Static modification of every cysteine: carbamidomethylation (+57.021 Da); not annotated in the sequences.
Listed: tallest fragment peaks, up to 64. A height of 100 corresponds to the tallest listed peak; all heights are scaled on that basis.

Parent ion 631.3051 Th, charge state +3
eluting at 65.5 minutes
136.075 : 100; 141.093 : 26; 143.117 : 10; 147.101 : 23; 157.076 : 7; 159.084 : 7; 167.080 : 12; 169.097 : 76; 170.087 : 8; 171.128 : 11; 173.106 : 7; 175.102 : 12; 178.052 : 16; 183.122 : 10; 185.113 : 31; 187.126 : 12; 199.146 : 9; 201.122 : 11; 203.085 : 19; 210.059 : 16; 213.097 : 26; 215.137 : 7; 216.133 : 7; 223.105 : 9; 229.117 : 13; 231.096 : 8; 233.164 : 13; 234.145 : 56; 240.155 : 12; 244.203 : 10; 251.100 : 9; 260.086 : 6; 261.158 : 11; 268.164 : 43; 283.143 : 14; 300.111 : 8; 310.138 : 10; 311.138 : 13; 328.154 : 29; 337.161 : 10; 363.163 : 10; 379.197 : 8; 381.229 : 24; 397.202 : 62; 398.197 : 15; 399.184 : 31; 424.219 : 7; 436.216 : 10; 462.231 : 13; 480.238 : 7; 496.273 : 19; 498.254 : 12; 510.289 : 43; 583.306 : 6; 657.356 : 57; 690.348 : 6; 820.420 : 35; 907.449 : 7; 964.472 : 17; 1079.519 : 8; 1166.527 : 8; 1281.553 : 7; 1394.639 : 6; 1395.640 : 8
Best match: not identified

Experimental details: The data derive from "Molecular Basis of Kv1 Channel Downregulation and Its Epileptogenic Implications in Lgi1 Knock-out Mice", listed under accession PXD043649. The sample was taken from Mus musculus. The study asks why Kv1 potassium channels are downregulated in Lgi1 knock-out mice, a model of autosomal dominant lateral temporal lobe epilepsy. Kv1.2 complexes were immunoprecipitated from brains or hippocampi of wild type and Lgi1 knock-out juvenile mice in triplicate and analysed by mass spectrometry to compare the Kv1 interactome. Conditions of this sample: extract: anti-Kv1.2 immunoprecipitate (CHAPS-solubilised). The digestion used trypsin. Acquisition instrument: Q Exactive.